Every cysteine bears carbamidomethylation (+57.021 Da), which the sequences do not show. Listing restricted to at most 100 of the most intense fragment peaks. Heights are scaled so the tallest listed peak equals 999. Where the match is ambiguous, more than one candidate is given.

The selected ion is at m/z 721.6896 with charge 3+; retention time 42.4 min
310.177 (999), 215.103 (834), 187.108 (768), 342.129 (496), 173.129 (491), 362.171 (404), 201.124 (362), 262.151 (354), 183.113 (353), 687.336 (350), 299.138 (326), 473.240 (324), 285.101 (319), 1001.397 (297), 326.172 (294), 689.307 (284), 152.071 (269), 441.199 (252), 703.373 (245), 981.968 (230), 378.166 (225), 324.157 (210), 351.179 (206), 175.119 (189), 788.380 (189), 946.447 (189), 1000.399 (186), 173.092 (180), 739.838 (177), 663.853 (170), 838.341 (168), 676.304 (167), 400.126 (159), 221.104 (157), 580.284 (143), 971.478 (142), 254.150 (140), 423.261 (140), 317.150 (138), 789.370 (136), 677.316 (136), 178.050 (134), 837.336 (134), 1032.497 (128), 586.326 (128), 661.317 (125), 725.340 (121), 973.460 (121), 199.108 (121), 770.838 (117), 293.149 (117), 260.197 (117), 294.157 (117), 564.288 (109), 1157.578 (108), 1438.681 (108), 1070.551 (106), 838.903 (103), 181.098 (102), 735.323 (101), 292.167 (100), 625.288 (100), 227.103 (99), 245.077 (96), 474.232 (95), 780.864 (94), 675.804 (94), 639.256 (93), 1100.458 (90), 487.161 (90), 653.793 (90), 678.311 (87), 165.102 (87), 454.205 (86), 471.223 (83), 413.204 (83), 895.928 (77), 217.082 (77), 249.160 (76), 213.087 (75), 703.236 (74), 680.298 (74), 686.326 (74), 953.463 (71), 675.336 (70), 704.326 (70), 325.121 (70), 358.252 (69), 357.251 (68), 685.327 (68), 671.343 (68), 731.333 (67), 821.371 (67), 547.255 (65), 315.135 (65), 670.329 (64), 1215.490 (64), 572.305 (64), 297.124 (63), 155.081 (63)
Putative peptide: VTATNTHGSHSVEQQYIYK (0.99)
Modified residues: none
Precursor error: +3.6 ppm
Backbone bonds with an ion: 15 of 18
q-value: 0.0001
Protein match: Ig-like domain-containing protein (oig-2, Q9XWM1)
Measured neutral mass: 2162.047 Da
Fragment assignments:
a2 173.129
b2-H2O 183.113
b2 201.124
b3-H2O 254.150
y2-H2O 292.167
y2-NH3 293.149
y2 310.177
y3 423.261
TNTH internal 454.205
b11^2+ 547.255
y4 586.326
b13^2+ 661.317
b14^2+ 725.340
b15-NH3^2+ 780.864
y13^2+ 788.380
b15^2+ 789.370
y14^2+ 838.903
y15^2+ 895.928
y16^2+ 946.447
y7-H2O 953.463
y7 971.478
y17-NH3^2+ 973.460
y17^2+ 981.968
y18^2+ 1032.497
y8 1070.551
y9 1157.578
y12 1438.681

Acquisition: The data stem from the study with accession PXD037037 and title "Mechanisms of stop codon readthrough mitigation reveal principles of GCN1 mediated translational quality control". Organisms in this study: Caenorhabditis elegans and Homo sapiens. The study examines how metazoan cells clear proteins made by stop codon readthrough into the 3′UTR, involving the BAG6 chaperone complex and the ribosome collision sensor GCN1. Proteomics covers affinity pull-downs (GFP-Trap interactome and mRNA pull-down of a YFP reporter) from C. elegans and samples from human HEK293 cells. Proteolysis was carried out with trypsin. The mass spectrometer used was Q Exactive HF, with HCD as the fragmentation method.